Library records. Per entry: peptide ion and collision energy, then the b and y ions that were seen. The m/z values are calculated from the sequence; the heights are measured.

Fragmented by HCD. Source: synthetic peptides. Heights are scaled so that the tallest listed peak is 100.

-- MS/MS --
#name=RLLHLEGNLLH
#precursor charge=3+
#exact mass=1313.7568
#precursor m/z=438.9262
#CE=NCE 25
[156.077, 100][y1] [260.671, 35][b4(2+)] [269.161, 11][y2] [317.213, 15][b5(2+)] [381.735, 27][b6(2+)] [382.245, 10][y3]
[383.277, 16][b3] [398.222, 10][y7(2+)] [410.245, 6][b7(2+)] [466.751, 3][y8(2+)] [467.267, 93][b8(2+)] [496.288, 2][y4]
[520.335, 65][b4] [523.809, 96][b9(2+)] [553.309, 26][y5] [580.351, 17][b10(2+)] [633.419, 3][b5] [682.352, 30][y6]
[762.462, 1][b6] [795.436, 11][y7] [933.526, 10][b8] [1046.611, 10][b9]

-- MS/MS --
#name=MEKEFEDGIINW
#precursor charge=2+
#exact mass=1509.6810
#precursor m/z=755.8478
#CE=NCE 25
[205.097, 31][y1] [261.090, 9][b2] [319.140, 100][y2] [389.185, 4][b3] [432.224, 22][y3] [483.697, 3][b8(2+)]
[518.228, 10][b4] [540.239, 11][b9(2+)] [545.308, 1][y4] [596.781, 6][b10(2+)] [602.330, 2][y5] [653.803, 10][b11(2+)]
[665.296, 12][b5] [717.357, 2][y6] [794.339, 13][b6] [846.399, 3][y7] [909.366, 15][b7] [966.387, 14][b8]
[993.468, 1][y8] [1079.471, 68][b9] [1122.510, 1][y9] [1192.555, 69][b10] [1250.605, 6][y10] [1306.598, 21][b11]
[1379.648, 2][y11]

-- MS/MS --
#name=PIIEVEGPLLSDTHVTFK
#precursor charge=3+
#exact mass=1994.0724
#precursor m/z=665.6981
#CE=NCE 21
[147.113, 4][y1] [211.144, 75][b2] [294.181, 5][y2] [316.182, 1][y5(2+)] [324.228, 24][b3] [366.706, 5][y6(2+)]
[395.229, 9][y3] [424.219, 1][y7(2+)] [453.271, 17][b4] [467.735, 9][y8(2+)] [494.297, 4][y4] [524.277, 10][y9(2+)]
[552.339, 15][b5] [629.346, 12][y11(2+)] [631.356, 3][y5] [657.856, 38][y12(2+)] [681.382, 12][b6] [722.378, 31][y13(2+)]
[732.404, 5][y6] [738.403, 13][b7] [751.398, 3][b14(2+)] [771.912, 27][y14(2+)] [800.933, 6][b15(2+)] [836.433, 38][y15(2+)]
[847.431, 6][y7] [851.457, 4][b16(2+)] [892.975, 100][y16(2+)] [924.991, 1][b17(2+)] [934.463, 25][y8] [948.540, 13][b9]
[949.517, 12][y17(2+)] [1047.547, 7][y9] [1061.624, 1][b10] [1160.631, 1][y10] [1257.684, 2][y11] [1314.705, 2][y12]

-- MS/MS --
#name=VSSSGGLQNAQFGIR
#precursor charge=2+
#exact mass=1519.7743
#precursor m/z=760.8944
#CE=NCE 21
[175.119, 42][y1] [187.108, 10][b2] [274.140, 4][b3] [288.203, 7][y2] [345.224, 50][y3] [361.172, 8][b4]
[418.193, 8][b5] [467.249, 2][y8(2+)] [475.215, 7][b6] [492.293, 52][y4] [523.791, 1][y9(2+)] [580.812, 10][y11(2+)]
[588.299, 29][b7] [620.352, 40][y5] [624.328, 37][y12(2+)] [667.844, 100][y13(2+)] [691.389, 37][y6] [711.360, 44][y14(2+)]
[716.357, 29][b8] [805.432, 70][y7] [830.400, 12][b9] [901.437, 15][b10] [933.490, 73][y8] [1029.496, 18][b11]
[1046.574, 15][y9] [1103.596, 25][y10] [1160.617, 31][y11] [1176.564, 13][b12] [1233.586, 3][b13] [1247.649, 11][y12]
[1334.681, 7][y13] [1346.670, 15][b14] [1421.713, 1][y14]

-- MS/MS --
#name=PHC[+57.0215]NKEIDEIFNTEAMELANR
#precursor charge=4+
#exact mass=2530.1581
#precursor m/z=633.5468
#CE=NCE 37
[175.119, 52][y1] [235.119, 33][b2] [289.162, 18][y2] [360.199, 60][y3] [383.669, 11][b6(2+)] [440.211, 7][b7(2+)]
[473.283, 91][y4] [497.724, 9][b8(2+)] [509.193, 5][b4] [562.245, 29][b9(2+)] [602.326, 100][y5] [618.788, 28][b10(2+)]
[637.287, 6][b5] [692.322, 11][b11(2+)] [733.366, 54][y6] [749.343, 15][b12(2+)] [804.403, 71][y7] [879.414, 8][b7]
[933.446, 11][y8] [994.441, 9][b8] [1123.484, 13][b9] [1236.568, 11][b10]

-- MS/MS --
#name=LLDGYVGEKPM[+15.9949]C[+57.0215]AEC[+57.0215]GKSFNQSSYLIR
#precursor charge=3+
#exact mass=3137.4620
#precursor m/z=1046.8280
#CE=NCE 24
[175.119, 54][y1] [227.175, 26][b2] [288.203, 21][y2] [342.202, 25][b3] [401.287, 19][y3] [562.287, 42][b5]
[661.356, 56][b6] [700.370, 17][y12(2+)] [738.414, 31][y6] [780.385, 54][y13(2+)] [790.360, 19][b14(2+)] [847.420, 33][b8]
[866.473, 17][y7] [962.934, 18][b17(2+)] [975.515, 33][b9] [980.516, 42][y8] [1006.450, 21][b18(2+)] [1082.485, 82][y18(2+)]
[1127.584, 35][y9] [1146.532, 31][y19(2+)] [1214.616, 100][y10] [1219.603, 18][b11] [1239.564, 94][y21(2+)] [1289.098, 47][y22(2+)]
[1399.141, 13][y24(2+)]

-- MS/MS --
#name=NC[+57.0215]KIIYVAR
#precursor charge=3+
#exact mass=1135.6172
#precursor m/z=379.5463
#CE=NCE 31
[175.119, 45][y1] [246.156, 51][y2] [275.081, 24][b2] [345.224, 84][y3] [403.176, 12][b3] [508.288, 100][y4]
[516.260, 34][b4] [621.372, 27][y5] [629.344, 6][b5] [734.456, 17][y6]

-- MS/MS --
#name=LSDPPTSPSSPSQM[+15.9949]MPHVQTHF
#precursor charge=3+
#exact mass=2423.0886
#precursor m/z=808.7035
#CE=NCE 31
[201.123, 8][b2] [303.145, 29][y2] [316.150, 22][b3] [404.193, 14][y3] [413.203, 11][b4] [433.219, 29][y7(2+)]
[498.740, 6][y8(2+)] [532.251, 22][y4] [572.257, 7][y9(2+)] [611.304, 10][b6] [631.320, 18][y5] [636.287, 12][y10(2+)]
[698.336, 52][b7] [728.329, 40][y12(2+)] [768.379, 12][y6] [771.845, 15][y13(2+)] [815.361, 10][y14(2+)] [863.887, 100][y15(2+)]
[865.432, 93][y7] [907.403, 32][y16(2+)] [957.927, 6][y17(2+)] [996.472, 24][y8] [1006.454, 58][y18(2+)] [1054.980, 31][y19(2+)]
[1143.507, 9][y9] [1271.566, 5][y10] [1455.651, 19][y12]

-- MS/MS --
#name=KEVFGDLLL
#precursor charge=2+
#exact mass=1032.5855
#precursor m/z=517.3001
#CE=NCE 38
[132.102, 75][y1] [245.186, 25][y2] [258.145, 16][b2] [357.213, 24][b3] [504.282, 19][b4] [561.303, 17][b5]
[676.330, 100][b6] [789.414, 65][b7] [902.498, 8][b8]

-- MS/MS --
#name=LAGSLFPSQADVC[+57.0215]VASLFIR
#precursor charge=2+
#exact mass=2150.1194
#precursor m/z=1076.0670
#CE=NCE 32
[175.119, 9][y1] [185.128, 5][b2] [242.150, 4][b3] [288.203, 3][y2] [329.182, 17][b4] [435.271, 7][y3]
[442.266, 8][b5] [589.334, 4][b6] [635.388, 8][y5] [706.425, 11][y6] [781.903, 8][y14(2+)] [805.493, 6][y7]
[855.438, 6][y15(2+)] [965.524, 17][y8] [1064.592, 21][y9] [1179.619, 17][y10] [1250.656, 20][y11] [1378.715, 6][y12]
[1465.747, 10][y13] [1562.800, 100][y14] [1709.868, 12][y15]